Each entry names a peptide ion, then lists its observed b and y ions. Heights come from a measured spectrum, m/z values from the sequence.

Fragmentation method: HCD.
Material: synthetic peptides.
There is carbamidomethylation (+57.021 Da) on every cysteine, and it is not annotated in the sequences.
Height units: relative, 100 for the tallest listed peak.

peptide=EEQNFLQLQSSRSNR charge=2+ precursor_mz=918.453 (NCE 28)
175.1190 (rel. 24) y1;
259.0925 (rel. 3) b2;
289.1619 (rel. 5) y2;
376.1939 (rel. 15) y3;
387.1510 (rel. 5) b3;
474.2545 (rel. 2) y8 2+;
501.1940 (rel. 9) b4;
538.2838 (rel. 3) y9 2+;
594.8258 (rel. 7) y10 2+;
648.2624 (rel. 15) b5;
668.3600 (rel. 10) y11 2+;
706.3591 (rel. 5) y6;
725.3815 (rel. 8) y12 2+;
761.3464 (rel. 9) b6;
789.4108 (rel. 100) y13 2+;
834.4177 (rel. 6) y7;
853.9321 (rel. 79) y14 2+;
889.4050 (rel. 7) b7;
947.5017 (rel. 8) y8;
1002.4891 (rel. 6) b8;
1075.5603 (rel. 5) y9;
1188.6444 (rel. 3) y10;
1460.7129 (rel. 4) b12;
1661.7878 (rel. 12) b14

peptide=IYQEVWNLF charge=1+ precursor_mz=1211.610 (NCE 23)
277.1547 (rel. 1) b2;
279.1703 (rel. 1) y2;
393.2133 (rel. 1) y3;
405.2133 (rel. 3) b3;
534.2559 (rel. 15) b4;
579.2925 (rel. 12) y4;
633.3243 (rel. 40) b5;
678.3610 (rel. 5) y5;
807.4036 (rel. 2) y6;
819.4036 (rel. 36) b6;
933.4465 (rel. 36) b7;
935.4622 (rel. 5) y7;
1046.5305 (rel. 100) b8;
1098.5255 (rel. 1) y8

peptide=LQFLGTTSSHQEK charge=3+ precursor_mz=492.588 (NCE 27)
147.1128 (rel. 15) y1;
242.1499 (rel. 54) b2;
276.1554 (rel. 3) y2;
358.1721 (rel. 4) y6 2+;
389.2183 (rel. 11) b3;
404.2140 (rel. 4) y3;
408.6960 (rel. 3) y7 2+;
459.2198 (rel. 4) y8 2+;
487.7305 (rel. 41) y9 2+;
541.2729 (rel. 5) y4;
544.2725 (rel. 35) y10 2+;
617.8068 (rel. 100) y11 2+;
628.3049 (rel. 6) y5;
681.8361 (rel. 15) y12 2+;
715.3369 (rel. 16) y6;
816.3846 (rel. 17) y7;
917.4323 (rel. 5) y8;
974.4537 (rel. 36) y9;
1087.5378 (rel. 3) y10

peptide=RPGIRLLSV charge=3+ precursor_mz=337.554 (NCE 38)
118.0863 (rel. 34) y1;
205.1183 (rel. 6) y2;
254.1611 (rel. 7) b2;
290.6875 (rel. 100) b5 2+;
311.1826 (rel. 10) b3;
347.2296 (rel. 15) b6 2+;
403.7716 (rel. 5) b7 2+;
424.2667 (rel. 27) b4;
693.4518 (rel. 5) b6

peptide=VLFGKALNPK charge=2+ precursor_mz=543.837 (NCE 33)
147.1128 (rel. 100) y1;
213.1598 (rel. 65) b2;
244.1656 (rel. 49) y2;
335.7159 (rel. 7) y6 2+;
358.2085 (rel. 11) y3;
364.2267 (rel. 8) y7 2+;
417.2496 (rel. 6) b4;
437.7609 (rel. 19) y8 2+;
542.3297 (rel. 16) y5;
727.4461 (rel. 23) y7;
874.5145 (rel. 23) y8

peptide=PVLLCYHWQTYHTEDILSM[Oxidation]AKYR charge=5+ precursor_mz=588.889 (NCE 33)
175.1190 (rel. 23) y1;
197.1284 (rel. 100) b2;
269.1608 (rel. 5) y4 2+;
310.2125 (rel. 28) b3;
338.1823 (rel. 30) y2;
342.6785 (rel. 9) y5 2+;
386.1945 (rel. 29) y6 2+;
423.2966 (rel. 6) b4;
442.2284 (rel. 7) b7 2+;
442.7366 (rel. 20) y7 2+;
448.2272 (rel. 3) y11 3+;
466.2773 (rel. 32) y3;
493.9135 (rel. 19) y12 3+;
499.2786 (rel. 10) y8 2+;
537.3143 (rel. 50) y4;
556.7921 (rel. 18) y9 2+;
583.3272 (rel. 10) b5;
621.3134 (rel. 11) y10 2+;
648.6297 (rel. 27) b15 3+;
649.8212 (rel. 11) b10 2+;
671.8372 (rel. 29) y11 2+;
684.3497 (rel. 18) y5;
686.6631 (rel. 11) y16 3+;
731.3528 (rel. 15) b11 2+;
732.3495 (rel. 32) y17 3+;
740.3666 (rel. 21) y12 2+;
746.3906 (rel. 9) b6;
771.3818 (rel. 51) y6;
786.7039 (rel. 12) y18 3+;
840.0475 (rel. 32) y19 3+;
872.4222 (rel. 15) y14 2+;
877.7421 (rel. 15) y20 3+;
884.4658 (rel. 21) y7;
915.4368 (rel. 7) y21 3+;
972.4409 (rel. 12) b15 2+;
1029.4911 (rel. 16) y16 2+;
1342.6671 (rel. 5) y11